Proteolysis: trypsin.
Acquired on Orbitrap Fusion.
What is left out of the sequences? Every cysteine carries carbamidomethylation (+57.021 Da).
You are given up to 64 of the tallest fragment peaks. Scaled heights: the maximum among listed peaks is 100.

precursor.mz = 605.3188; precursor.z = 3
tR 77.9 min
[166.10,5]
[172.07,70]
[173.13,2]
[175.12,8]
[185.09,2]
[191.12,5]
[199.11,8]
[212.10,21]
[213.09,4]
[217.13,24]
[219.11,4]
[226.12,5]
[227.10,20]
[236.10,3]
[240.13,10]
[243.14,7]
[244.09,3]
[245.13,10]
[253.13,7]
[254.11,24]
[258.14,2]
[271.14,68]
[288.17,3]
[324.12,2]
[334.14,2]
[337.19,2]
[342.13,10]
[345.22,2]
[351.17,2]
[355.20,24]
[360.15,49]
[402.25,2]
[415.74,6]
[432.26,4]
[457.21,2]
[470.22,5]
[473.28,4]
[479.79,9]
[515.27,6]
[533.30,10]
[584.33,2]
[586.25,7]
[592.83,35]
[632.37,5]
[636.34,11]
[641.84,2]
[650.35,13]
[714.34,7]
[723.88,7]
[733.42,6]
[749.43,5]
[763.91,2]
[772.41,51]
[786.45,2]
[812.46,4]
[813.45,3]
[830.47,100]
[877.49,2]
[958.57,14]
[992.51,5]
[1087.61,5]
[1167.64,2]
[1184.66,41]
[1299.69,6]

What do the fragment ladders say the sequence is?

Precursor neutral mass is 1812.935 Da (m/z 605.3188, charge state 3+).

Starting from water plus a proton (19.018), the y series reads from the C-terminus:
y1 175.12: +156.10 = R
y3 345.22: +170.10 = perhaps A + V, or G + L/I (order unknown)
y4 432.26: +87.04 = S
y5 533.30: +101.04 = T
y6 632.37: +99.07 = V
y7 733.42: +101.05 = T
y8 830.47: +97.05 = P
y9 958.57: +128.10 = K
y10 1087.61: +129.04 = E
y11 1184.66: +97.05 = P
y12 1299.69: +115.03 = D
Intact peptide (MH+) less the final y ion: 514.25 = an unassigned stretch

b-ion ladder, read starting at the N-terminus, from a single proton (1.007):
b2 172.07: +171.06 = perhaps G + N (order unknown)
b3 271.14: +99.07 = V

Given the precursor mass, the b ion at 271.14 and the y ion at 1299.69 break bonds that are 244.12 apart: perhaps F + P, or L/I + M (order unknown)

The steps fix [gap 171.06]V[gap 244.12]DPEKPTVTS[gap 170.10]R, where a mass stands for residues that they leave open.

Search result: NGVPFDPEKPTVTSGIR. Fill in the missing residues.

The gap of 171.06 is NG, calculated 171.064.
The gap of 244.12 is PF, calculated 244.121.
The gap of 170.10 is GI, calculated 170.106.
Total: 1812.937 Da calculated, 1812.935 Da from the precursor.

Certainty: very strong
Fragment ions:
* 172.07 = b2
* 175.12 = y1
* 185.09 = DP-CO internal
* 199.11 = PT internal
* 213.09 = DP internal
* 217.13 = PF-CO internal
* 227.10 = PE internal
* 240.13 = EK-H2O internal
* 243.14 = a3
* 245.13 = PF internal
* 253.13 = b3-H2O
* 254.11 = b3-NH3
* 258.14 = EK internal
* 271.14 = b3
* 324.12 = DPE-H2O internal
* 337.19 = PEK-H2O internal
* 342.13 = DPE internal
* 345.22 = y3
* 351.17 = b4-NH3
* 355.20 = PEK internal
* 360.15 = PFD internal
* 415.74 = y8++
* 432.26 = y4
* 457.21 = PFDP internal
* 470.22 = DPEK internal
* 479.79 = y9++
* 515.27 = y14+++
* 533.30 = y5
* 586.25 = PFDPE internal
* 592.83 = y11++
* 632.37 = y6
* 641.84 = y12-NH3++
* 650.35 = y12++
* 714.34 = PFDPEK internal
* 723.88 = y13++
* 733.42 = y7
* 772.41 = y14++
* 812.46 = y8-H2O
* 830.47 = y8
* 958.57 = y9
* 1087.61 = y10
* 1167.64 = y11-NH3
* 1184.66 = y11
* 1299.69 = y12